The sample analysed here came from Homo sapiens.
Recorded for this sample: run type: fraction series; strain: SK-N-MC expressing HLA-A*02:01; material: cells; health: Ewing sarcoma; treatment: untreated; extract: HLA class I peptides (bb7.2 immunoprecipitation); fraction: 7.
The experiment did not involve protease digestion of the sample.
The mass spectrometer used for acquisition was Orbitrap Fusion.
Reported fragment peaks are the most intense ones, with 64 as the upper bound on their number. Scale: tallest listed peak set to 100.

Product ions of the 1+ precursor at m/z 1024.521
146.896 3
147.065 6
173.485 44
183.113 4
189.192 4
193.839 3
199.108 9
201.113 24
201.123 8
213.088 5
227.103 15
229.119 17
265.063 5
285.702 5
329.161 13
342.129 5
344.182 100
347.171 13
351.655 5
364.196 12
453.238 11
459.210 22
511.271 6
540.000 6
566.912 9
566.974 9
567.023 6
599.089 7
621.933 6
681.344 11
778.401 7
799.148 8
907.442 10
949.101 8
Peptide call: [-17.0265]-QLLDLDPEV [99%]
Monoisotopic mass: 1023.5124 Da
Matched intensity: 43%
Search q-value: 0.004
Species: Homo sapiens
Order taken from the database: Q1-D4
Peak labels:
- y_3, 344.18
- y_4, 459.21
- b_4, 453.24
- b_6, 681.34
- b_7, 778.40
- b_8, 907.44
- y_2-18, 229.12
- internal-DPE, 342.13